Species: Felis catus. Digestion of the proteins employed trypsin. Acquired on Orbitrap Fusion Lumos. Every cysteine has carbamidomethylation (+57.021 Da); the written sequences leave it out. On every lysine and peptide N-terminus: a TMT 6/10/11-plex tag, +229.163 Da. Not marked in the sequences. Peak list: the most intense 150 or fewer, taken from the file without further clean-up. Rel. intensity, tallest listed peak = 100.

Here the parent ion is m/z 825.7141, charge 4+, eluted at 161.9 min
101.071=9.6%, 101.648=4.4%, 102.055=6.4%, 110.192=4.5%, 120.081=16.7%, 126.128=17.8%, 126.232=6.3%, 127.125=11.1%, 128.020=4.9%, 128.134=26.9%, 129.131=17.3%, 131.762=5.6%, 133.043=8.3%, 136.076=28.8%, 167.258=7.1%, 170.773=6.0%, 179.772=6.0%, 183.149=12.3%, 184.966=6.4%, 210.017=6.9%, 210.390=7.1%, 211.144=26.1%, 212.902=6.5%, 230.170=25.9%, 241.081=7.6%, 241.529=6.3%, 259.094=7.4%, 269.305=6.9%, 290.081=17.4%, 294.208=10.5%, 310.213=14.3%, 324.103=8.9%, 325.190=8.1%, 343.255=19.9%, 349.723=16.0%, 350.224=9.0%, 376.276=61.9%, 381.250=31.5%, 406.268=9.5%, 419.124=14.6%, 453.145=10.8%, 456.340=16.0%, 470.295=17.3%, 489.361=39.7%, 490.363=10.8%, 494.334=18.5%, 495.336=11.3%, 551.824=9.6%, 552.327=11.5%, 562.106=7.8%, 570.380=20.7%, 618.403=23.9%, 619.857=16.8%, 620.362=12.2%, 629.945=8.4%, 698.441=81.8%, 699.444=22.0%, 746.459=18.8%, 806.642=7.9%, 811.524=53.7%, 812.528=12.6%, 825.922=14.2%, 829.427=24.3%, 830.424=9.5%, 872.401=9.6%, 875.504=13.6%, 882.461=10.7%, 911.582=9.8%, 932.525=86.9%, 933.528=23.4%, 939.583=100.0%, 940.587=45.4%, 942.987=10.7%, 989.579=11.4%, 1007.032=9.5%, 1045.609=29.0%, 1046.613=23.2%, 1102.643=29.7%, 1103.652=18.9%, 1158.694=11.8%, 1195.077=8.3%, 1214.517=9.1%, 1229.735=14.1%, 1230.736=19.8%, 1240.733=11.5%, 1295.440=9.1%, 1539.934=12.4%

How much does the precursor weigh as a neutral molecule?
3298.827 Da [(m/z − 1.00728) × 4].

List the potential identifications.
LLNQLQYCEEAGIPLVAIIGEQELK (99%)

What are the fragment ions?
376.276	y1
489.361	y2
618.403	y3
746.459	y4
875.504	y5
932.525	y6
1045.609	y7
1158.694	y8
1229.735	y9
343.255	b1
456.340	b2
570.380	b3
698.441	b4
811.524	b5
939.583	b6
1102.643	b7
911.582	a6
183.149	int. IP-CO
211.144	int. IP
241.081	int. EE-H2O
259.094	int. EE
290.081	int. CE
310.213	int. PLV
324.103	int. YC
381.250	int. GIPL
419.124	int. CEE
453.145	int. YCE
494.334	int. PLVAI
101.071	imm Q
102.055	imm E
133.043	imm C(cam)
136.076	imm Y
230.170	cleaved tag
126.128	reporter
127.125	reporter
128.134	reporter
129.131	reporter
490.363	y2 iso1
495.336	int. PLVAI iso1
699.444	b4 iso1
812.528	b5 iso1
933.528	y6 iso1
940.587	b6 iso1
1046.613	y7 iso1
1103.652	b7 iso1
1230.736	y9 iso1

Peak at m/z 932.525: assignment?
Peak at m/z 932.525, assigned y6: the last 6 residues (GEQELK), charge 1+.